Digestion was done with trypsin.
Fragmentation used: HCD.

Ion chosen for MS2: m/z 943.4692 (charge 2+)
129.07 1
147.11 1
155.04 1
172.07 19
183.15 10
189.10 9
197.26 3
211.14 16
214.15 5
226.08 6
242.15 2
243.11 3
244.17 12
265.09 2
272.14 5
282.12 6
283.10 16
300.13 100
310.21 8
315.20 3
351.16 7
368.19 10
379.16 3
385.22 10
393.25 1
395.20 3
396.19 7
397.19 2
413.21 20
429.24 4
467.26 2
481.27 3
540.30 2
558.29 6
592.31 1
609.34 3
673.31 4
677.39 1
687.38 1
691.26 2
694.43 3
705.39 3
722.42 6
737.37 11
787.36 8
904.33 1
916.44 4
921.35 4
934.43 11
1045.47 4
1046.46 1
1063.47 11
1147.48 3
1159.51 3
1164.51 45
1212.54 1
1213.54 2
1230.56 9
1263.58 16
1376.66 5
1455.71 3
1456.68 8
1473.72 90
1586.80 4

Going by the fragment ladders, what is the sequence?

The neutral mass is 1884.924 Da for the 2+ precursor at m/z 943.4692.

Start at 19.018 (water plus a proton) and follow the y series from the C-terminus:
y1 147.11: +128.09 = K
y2 244.17: +97.06 = P
y3 315.20: +71.03 = A
y4 429.24: +114.04 = N
y5 558.29: +129.05 = E
y6 673.31: +115.02 = D
y7 787.36: +114.05 = N
y8 934.43: +147.07 = F
y9 1063.47: +129.04 = E
y10 1164.51: +101.04 = T
y11 1263.58: +99.07 = V
y12 1376.66: +113.08 = L/I
y13 1473.72: +97.06 = P
y14 1586.80: +113.08 = L/I
Last y ion to whole peptide (MH+): 299.13 = a stretch of undetermined residues

Beginning at a proton (1.007), read the b ions from the N-terminus:
b2 172.07: +171.06 = a gap that may be G + N (this step gives no order)
b3 300.13: +128.06 = Q
b4 413.21: +113.08 = L/I
b ion 722.42: +309.21 = a stretch of undetermined residues

The steps fix [171.06]QLPLVTEFNDENAPK, where a mass stands for residues that they leave open. I and L are not distinguished.

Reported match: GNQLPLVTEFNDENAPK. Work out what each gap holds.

171.06: GN, 171.064 by calculation
Its calculated mass is 1884.922 Da, and the precursor gives 1884.924.

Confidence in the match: 99%
Labelled peaks: {"147.11": "y1", "244.17": "y2", "315.20": "y3", "429.24": "y4", "558.29": "y5", "673.31": "y6", "787.36": "y7", "934.43": "y8", "1063.47": "y9", "1164.51": "y10", "1263.58": "y11", "1376.66": "y12", "1473.72": "y13", "737.37": "y13^2", "1586.80": "y14", "172.07": "b2", "300.13": "b3", "413.21": "b4", "722.42": "b7", "1147.48": "y10-NH3", "1455.71": "y13-H2O", "1456.68": "y13-NH3", "155.04": "b2-NH3", "282.12": "b3-H2O", "283.10": "b3-NH3", "395.20": "b4-H2O", "396.19": "b4-NH3", "705.39": "b7-NH3", "272.14": "a3", "385.22": "a4", "183.15": "LP-CO internal", "211.14": "LP internal", "214.15": "QL-CO internal", "242.15": "QL internal", "243.11": "NQ internal", "310.21": "PLV internal", "540.30": "PLVTE internal"}